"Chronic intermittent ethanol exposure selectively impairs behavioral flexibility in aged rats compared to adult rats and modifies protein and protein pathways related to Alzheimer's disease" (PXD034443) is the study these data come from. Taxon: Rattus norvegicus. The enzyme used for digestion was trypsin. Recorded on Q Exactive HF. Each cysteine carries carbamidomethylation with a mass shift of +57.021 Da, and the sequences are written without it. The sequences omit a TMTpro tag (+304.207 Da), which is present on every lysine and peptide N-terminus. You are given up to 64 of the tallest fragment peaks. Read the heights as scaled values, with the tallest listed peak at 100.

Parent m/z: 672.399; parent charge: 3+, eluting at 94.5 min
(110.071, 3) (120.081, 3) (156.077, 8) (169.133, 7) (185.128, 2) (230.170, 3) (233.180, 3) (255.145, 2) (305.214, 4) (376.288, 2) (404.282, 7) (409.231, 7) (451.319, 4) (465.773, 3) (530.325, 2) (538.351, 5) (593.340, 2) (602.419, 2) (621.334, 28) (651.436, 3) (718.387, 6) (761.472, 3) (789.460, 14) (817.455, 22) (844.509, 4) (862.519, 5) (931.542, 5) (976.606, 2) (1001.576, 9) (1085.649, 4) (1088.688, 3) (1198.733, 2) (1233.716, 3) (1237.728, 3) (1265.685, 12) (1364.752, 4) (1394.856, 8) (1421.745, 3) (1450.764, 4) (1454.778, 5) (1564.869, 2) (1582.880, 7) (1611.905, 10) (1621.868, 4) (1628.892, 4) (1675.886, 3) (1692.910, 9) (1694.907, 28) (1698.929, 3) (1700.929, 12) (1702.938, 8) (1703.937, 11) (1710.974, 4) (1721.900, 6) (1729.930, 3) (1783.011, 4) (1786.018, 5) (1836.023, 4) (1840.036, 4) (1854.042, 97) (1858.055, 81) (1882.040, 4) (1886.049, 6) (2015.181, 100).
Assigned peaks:
intact tag	305.214
a1	376.288
b1	404.282
y1	451.319
y2	538.351
a3	593.340
b3	621.334
y3	651.436
b4	718.387
a5	789.460
b5	817.455
b7	1001.576
y7	1085.649
y8	1198.733
b9	1265.685
b10	1364.752
y10	1394.856
b12	1564.869
y12	1611.905
precursor	2015.181
Proposed peptide: VGCPVLALEVLSK, carrying a sodium ion in place of a proton (+21.982 Da) at an undetermined site
Estimated confidence: fairly confident
Precursor neutral mass: 2014.175 Da